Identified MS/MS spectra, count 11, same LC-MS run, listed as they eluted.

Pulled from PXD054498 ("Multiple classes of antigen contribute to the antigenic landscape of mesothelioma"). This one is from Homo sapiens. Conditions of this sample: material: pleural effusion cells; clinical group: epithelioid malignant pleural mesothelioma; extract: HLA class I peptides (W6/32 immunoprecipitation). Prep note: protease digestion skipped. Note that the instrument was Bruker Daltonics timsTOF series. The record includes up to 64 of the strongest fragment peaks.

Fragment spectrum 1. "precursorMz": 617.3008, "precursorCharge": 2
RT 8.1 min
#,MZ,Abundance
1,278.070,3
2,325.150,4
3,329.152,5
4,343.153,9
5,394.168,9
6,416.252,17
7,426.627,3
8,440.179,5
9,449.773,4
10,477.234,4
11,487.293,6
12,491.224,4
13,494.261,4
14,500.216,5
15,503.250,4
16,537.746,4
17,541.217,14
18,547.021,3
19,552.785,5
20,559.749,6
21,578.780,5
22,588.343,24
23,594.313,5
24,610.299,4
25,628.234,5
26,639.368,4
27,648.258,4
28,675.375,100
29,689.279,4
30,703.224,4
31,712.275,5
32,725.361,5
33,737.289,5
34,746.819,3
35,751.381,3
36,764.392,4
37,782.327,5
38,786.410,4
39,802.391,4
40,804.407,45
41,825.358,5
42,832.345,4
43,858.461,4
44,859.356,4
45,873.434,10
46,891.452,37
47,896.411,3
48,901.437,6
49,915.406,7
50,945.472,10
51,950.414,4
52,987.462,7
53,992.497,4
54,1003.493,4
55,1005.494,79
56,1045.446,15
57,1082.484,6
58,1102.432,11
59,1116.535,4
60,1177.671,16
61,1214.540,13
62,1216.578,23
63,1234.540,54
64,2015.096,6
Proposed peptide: EVNSESTALQR
ID confidence: 99%
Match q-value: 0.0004
Protein's organism: Homo sapiens
Residues the ladder does not order: L9-R11
Matched peaks:
| m/z | ion |
|---|---|
| 675.375 | y6 |
| 1005.494 | y9 |
| 804.407 | y7 |
| 891.452 | y8 |
| 588.343 | y5 |
| 416.252 | y3 |
| 541.217 | b5-H2O |
| 873.434 | y8-H2O |
| 343.153 | b3 |
| 987.462 | y9-H2O |
| 487.293 | y4 |
| 552.785 | y10(2+) |
| 503.250 | y9(2+) |
| 325.150 | b3-H2O |
| 786.410 | y7-H2O |

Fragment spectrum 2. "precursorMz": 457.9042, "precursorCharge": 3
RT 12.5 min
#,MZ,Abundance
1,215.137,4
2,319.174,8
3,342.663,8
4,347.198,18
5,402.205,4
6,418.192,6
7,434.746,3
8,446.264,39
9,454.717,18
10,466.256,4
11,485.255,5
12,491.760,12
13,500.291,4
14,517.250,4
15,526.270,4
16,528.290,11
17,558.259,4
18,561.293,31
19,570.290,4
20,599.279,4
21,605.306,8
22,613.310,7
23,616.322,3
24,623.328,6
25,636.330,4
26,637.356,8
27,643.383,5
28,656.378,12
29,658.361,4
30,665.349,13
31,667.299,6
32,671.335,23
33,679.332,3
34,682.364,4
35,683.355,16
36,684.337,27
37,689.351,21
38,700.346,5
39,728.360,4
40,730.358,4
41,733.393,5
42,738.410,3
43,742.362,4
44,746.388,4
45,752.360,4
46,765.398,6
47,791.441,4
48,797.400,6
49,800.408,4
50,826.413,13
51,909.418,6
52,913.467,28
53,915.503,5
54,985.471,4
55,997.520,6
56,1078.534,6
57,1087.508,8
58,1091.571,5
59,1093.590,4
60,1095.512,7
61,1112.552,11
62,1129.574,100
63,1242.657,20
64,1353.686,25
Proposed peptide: ELFRHQDVATR
ID confidence: 99%
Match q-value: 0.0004
Protein's organism: Homo sapiens
Residues the ladder does not order: A9-R11
Matched peaks:
| m/z | ion |
|---|---|
| 1129.574 | y9 |
| 446.264 | y4 |
| 561.293 | y5 |
| 671.335 | y6-H2O |
| 689.351 | y6 |
| 1242.657 | y10 |
| 347.198 | y3 |
| 454.717 | b7-H2O(2+) |
| 683.355 | b5 |
| 665.349 | b5-H2O |
| 826.413 | y7 |
| 491.760 | y8(2+) |
| 528.290 | b4-H2O |
| 1112.552 | y9-NH3 |
| 909.418 | b7-NH3 |
| 1078.534 | b9-H2O |
| 215.137 | a2 |

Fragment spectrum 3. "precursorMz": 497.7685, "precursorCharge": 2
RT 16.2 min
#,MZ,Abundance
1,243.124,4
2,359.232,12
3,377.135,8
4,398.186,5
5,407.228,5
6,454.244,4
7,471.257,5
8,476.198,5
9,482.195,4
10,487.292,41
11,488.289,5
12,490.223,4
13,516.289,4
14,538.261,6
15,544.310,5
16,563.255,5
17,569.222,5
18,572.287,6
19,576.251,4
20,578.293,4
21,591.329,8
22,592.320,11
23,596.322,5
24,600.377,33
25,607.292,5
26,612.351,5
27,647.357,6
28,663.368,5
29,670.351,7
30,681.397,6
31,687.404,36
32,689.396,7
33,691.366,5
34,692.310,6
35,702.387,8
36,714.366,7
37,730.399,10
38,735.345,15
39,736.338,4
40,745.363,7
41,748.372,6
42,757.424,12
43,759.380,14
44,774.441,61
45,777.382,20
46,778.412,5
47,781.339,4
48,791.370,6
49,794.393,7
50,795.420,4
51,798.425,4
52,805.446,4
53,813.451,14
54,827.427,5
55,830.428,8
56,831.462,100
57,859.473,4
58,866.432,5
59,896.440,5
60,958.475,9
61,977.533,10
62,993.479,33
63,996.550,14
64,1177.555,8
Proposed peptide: YGSSIQALR
ID confidence: 99%
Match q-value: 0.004
Protein's organism: Homo sapiens
Residues the ladder does not order: A7-R9
Matched peaks:
| m/z | ion |
|---|---|
| 831.462 | y8 |
| 774.441 | y7 |
| 487.292 | y4 |
| 687.404 | y6 |
| 600.377 | y5 |
| 813.451 | y8-H2O |
| 359.232 | y3 |
| 757.424 | y7-NH3 |
| 377.135 | b4-H2O |
| 488.289 | y4+i |
| 407.228 | y8-H2O(2+) |
| 490.223 | b5-H2O |

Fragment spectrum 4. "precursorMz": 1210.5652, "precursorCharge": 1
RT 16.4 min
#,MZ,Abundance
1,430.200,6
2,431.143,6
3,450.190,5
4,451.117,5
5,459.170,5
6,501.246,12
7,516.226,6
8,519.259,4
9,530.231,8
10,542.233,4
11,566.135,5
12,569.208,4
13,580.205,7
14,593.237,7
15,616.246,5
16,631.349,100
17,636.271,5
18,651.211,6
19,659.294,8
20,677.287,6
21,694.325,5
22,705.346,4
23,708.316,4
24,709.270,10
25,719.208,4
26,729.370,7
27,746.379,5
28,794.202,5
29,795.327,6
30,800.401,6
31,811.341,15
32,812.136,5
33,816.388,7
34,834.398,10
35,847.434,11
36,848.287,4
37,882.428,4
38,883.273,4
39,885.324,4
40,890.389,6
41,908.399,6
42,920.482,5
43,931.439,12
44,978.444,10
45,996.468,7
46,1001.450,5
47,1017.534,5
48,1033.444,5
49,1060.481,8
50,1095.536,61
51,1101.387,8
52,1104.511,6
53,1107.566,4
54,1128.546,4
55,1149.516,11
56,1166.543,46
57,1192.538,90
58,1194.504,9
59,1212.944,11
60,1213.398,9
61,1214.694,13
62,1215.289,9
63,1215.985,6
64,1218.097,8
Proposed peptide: DVYSDLNTQR
ID confidence: 99%
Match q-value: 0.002
Protein's organism: Homo sapiens
Residues the ladder does not order: Y3-S4, L6-T8, Q9-R10
Matched peaks:
| m/z | ion |
|---|---|
| 631.349 | y5 |
| 1192.538 | p-H2O |
| 1095.536 | y9 |
| 978.444 | y8-H2O |
| 816.388 | y7-NH3 |
| 996.468 | y8 |
| 908.399 | b8 |
| 890.389 | b8-H2O |
| 746.379 | y6 |

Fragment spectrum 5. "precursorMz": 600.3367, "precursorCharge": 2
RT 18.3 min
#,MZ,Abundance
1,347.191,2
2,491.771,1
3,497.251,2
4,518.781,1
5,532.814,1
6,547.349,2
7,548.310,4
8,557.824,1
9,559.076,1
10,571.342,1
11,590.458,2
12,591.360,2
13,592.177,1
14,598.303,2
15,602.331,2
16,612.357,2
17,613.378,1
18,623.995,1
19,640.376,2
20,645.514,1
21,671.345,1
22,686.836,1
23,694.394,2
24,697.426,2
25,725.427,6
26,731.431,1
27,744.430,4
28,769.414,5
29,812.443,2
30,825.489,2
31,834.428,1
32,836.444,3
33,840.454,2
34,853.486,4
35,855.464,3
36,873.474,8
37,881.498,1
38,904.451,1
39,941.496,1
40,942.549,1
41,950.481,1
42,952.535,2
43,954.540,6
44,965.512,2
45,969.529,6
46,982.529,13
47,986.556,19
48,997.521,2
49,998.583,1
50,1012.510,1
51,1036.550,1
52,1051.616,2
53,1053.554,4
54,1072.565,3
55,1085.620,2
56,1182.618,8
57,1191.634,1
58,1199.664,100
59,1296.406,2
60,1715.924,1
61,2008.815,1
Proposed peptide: NVIERLQEAK
ID confidence: 99%
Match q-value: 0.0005
Protein's organism: Homo sapiens
Residues the ladder does not order: R5-L6
Matched peaks:
| m/z | ion |
|---|---|
| 1199.664 | p |
| 986.556 | y8 |
| 982.529 | b8 |
| 873.474 | y7 |
| 969.529 | y8-NH3 |
| 725.427 | b6 |
| 954.540 | a8 |
| 853.486 | b7 |
| 1053.554 | b9 |
| 744.430 | y6 |
| 855.464 | y7-H2O |
| 825.489 | a7 |
| 697.426 | a6 |
| 965.512 | b8-NH3 |
| 347.191 | y3 |
| 1085.620 | y9 |
| 491.771 | b8(2+) |
| 1036.550 | b9-NH3 |

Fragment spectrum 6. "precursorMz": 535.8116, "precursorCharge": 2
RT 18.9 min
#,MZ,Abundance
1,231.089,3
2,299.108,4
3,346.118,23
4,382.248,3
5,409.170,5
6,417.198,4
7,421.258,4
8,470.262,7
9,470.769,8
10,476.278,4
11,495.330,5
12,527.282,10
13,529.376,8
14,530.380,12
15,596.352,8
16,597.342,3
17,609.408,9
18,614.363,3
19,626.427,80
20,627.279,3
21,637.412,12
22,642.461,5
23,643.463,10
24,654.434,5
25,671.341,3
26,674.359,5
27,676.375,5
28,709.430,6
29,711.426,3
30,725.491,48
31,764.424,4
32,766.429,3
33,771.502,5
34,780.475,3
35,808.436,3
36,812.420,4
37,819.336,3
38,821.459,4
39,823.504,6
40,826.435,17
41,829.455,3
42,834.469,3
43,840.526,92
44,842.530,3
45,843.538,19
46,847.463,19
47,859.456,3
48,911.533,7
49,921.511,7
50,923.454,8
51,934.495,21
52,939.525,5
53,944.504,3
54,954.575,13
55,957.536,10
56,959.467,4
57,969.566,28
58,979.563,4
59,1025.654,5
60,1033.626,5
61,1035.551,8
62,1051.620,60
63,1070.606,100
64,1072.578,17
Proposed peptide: TEDVPRKLL
ID confidence: 99%
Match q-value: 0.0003
Protein's organism: Homo sapiens
Residues the ladder does not order: R6-K7
Matched peaks:
| m/z | ion |
|---|---|
| 1070.606 | p |
| 840.526 | y7 |
| 626.427 | y5 |
| 725.491 | y6 |
| 969.566 | y8 |
| 346.118 | b3 |
| 826.435 | b7 |
| 527.282 | p-NH3(2+) |
| 609.408 | y5-NH3 |
| 529.376 | y4 |
| 470.769 | b8(2+)+i |
| 921.511 | b8-H2O |
| 911.533 | a8 |
| 470.262 | b8(2+) |
| 823.504 | y7-NH3 |
| 939.525 | b8 |
| 495.330 | PRKL internal |
| 476.278 | y8-H2O(2+) |
| 231.089 | b2 |
| 808.436 | b7-H2O |
| 382.248 | PRK internal |

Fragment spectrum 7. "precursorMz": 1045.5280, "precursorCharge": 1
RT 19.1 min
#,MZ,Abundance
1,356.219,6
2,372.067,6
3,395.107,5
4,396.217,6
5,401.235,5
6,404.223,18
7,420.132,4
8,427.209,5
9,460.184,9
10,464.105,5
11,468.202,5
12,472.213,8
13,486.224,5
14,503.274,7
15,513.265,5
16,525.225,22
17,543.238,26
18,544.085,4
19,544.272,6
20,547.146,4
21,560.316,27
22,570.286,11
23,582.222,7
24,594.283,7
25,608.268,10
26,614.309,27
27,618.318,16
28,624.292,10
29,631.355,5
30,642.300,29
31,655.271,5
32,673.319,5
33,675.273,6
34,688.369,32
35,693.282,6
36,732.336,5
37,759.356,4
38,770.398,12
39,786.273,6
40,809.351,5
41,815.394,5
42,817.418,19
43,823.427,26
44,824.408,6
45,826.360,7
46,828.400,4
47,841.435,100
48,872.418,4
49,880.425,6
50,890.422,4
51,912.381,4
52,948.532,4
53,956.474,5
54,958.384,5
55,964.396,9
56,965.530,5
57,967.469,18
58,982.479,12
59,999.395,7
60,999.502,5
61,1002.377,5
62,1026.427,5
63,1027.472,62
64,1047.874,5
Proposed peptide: EVEGAGVKAW
ID confidence: 99%
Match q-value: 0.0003
Protein's organism: Homo sapiens
Residues the ladder does not order: E1-V2
Matched peaks:
| m/z | ion |
|---|---|
| 841.435 | b9 |
| 688.369 | y7 |
| 642.300 | b7 |
| 560.316 | y5 |
| 614.309 | y6-NH3 |
| 823.427 | b9-H2O |
| 543.238 | b6 |
| 525.225 | b6-H2O |
| 817.418 | y8 |
| 404.223 | y3 |
| 770.398 | b8 |
| 624.292 | b7-H2O |
| 824.408 | b9-NH3 |
| 631.355 | y6 |
| 468.202 | b5-H2O |
| 486.224 | b5 |

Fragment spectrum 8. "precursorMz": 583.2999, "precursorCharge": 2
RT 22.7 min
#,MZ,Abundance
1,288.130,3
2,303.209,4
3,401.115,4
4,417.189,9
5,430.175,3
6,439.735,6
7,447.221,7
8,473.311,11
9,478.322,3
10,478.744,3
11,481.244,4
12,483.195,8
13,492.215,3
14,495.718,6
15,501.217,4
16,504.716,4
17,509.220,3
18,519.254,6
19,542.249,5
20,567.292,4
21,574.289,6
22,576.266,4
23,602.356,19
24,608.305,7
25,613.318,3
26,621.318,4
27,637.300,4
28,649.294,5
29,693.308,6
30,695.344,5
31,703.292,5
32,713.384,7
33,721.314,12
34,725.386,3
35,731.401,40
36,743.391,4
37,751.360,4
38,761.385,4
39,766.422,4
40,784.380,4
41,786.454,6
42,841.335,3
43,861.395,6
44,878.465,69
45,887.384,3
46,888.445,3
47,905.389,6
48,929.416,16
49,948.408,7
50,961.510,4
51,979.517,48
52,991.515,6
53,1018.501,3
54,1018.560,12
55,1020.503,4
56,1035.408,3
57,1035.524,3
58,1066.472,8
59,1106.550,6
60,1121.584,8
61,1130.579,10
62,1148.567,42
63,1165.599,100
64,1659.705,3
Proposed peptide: WTFEEGIKR
ID confidence: 99%
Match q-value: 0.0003
Protein's organism: Homo sapiens
Residues the ladder does not order: G6-I7, K8-R9
Matched peaks:
| m/z | ion |
|---|---|
| 1165.599 | p |
| 878.465 | y7 |
| 979.517 | y8 |
| 731.401 | y6 |
| 602.356 | y5 |
| 473.311 | y4 |
| 417.189 | b3-H2O |
| 713.384 | y6-H2O |
| 574.289 | p-H2O(2+) |
| 439.735 | y7(2+) |
| 961.510 | y8-H2O |
| 481.244 | y8-H2O(2+) |
| 303.209 | y2 |
| 288.130 | b2 |

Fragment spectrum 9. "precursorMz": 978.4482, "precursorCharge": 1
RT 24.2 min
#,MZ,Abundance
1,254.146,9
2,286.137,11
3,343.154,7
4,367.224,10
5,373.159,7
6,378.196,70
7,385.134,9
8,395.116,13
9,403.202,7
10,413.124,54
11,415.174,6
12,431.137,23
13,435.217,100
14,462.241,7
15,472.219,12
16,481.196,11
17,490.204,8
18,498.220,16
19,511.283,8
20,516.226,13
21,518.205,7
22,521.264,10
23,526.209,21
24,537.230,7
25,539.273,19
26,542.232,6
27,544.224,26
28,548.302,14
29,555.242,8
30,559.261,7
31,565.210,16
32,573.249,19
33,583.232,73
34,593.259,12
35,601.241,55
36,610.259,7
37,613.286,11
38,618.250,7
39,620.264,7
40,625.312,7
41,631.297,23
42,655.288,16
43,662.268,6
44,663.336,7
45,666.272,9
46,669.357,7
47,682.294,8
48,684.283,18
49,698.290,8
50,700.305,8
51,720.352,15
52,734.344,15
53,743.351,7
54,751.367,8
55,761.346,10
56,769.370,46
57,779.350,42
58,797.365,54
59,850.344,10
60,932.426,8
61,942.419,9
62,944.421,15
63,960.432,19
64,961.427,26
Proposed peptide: EEGDLGPVY
ID confidence: 90%
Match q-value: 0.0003
Protein's organism: Homo sapiens
Residues the ladder does not order: none
Matched peaks:
| m/z | ion |
|---|---|
| 435.217 | y4 |
| 583.232 | b6-H2O |
| 378.196 | y3 |
| 601.241 | b6 |
| 797.365 | b8 |
| 413.124 | b4-H2O |
| 769.370 | a8 |
| 779.350 | b8-H2O |
| 544.224 | b5 |
| 961.427 | p-NH3 |
| 431.137 | b4 |
| 526.209 | b5-H2O |
| 960.432 | p-H2O |
| 573.249 | a6 |
| 720.352 | y7 |
| 548.302 | y5 |
| 516.226 | a5 |
| 286.137 | GDL internal |
| 254.146 | GPV internal |
| 698.290 | b7 |
| 663.336 | y6 |
| 343.154 | GDLG internal |
| 415.174 | EGDL internal |

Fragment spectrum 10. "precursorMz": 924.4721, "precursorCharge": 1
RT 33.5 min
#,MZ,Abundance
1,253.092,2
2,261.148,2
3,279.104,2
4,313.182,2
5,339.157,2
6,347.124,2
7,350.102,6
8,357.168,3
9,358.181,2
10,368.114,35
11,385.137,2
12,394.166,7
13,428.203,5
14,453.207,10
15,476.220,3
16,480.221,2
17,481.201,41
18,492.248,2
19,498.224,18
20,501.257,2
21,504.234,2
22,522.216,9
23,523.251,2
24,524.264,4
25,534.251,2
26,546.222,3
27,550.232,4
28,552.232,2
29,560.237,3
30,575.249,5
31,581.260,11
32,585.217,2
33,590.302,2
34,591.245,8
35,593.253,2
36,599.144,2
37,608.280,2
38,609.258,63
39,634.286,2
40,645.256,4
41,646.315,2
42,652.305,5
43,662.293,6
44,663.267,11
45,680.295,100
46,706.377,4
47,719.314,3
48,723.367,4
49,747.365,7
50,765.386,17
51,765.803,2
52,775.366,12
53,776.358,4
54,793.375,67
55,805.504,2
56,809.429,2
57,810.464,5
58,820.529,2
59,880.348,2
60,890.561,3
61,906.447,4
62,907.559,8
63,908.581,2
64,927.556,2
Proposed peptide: DHDLQAIL
ID confidence: 99%
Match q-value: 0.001
Protein's organism: Homo sapiens
Residues the ladder does not order: none
Matched peaks:
| m/z | ion |
|---|---|
| 680.295 | b6 |
| 793.375 | b7 |
| 609.258 | b5 |
| 481.201 | b4 |
| 368.114 | b3 |
| 765.386 | a7 |
| 775.366 | b7-H2O |
| 663.267 | b6-NH3 |
| 581.260 | a5 |
| 453.207 | a4 |
| 591.245 | b5-H2O |
| 662.293 | b6-H2O |
| 652.305 | a6 |
| 776.358 | b7-NH3 |
| 906.447 | p-H2O |
| 357.168 | DLQ internal |
| 809.429 | y7 |
| 253.092 | b2 |
| 313.182 | LQA internal |

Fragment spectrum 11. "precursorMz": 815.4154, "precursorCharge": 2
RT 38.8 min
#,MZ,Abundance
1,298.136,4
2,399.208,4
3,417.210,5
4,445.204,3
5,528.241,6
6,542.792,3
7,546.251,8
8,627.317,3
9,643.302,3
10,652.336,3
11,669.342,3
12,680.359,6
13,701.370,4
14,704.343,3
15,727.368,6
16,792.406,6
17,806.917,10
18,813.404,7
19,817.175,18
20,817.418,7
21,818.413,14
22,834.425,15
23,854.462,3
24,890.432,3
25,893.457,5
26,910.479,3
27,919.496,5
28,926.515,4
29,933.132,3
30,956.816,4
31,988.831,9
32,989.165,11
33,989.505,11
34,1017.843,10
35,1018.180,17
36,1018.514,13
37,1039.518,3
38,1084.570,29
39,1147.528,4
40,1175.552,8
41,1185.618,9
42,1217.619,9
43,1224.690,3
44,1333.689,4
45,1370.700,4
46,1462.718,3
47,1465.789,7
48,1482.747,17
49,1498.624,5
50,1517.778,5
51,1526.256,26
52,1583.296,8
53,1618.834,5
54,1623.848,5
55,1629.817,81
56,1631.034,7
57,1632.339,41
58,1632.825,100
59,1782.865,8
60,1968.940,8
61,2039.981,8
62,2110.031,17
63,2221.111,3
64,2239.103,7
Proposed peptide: PAEFTPAVHASLDKF
ID confidence: 90%
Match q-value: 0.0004
Protein's organism: Homo sapiens
Residues the ladder does not order: P1-E3, A7-V8, A10-F15
Matched peaks:
| m/z | ion |
|---|---|
| 1629.817 | p |
| 1084.570 | y10 |
| 1185.618 | y11 |
| 546.251 | b5 |
| 813.404 | b8 |
| 817.418 | y7 |
| 680.359 | y6 |
| 528.241 | b5-H2O |
| 417.210 | a4 |
| 298.136 | b3 |
| 445.204 | b4 |
| 643.302 | b6 |
| 542.792 | y10(2+) |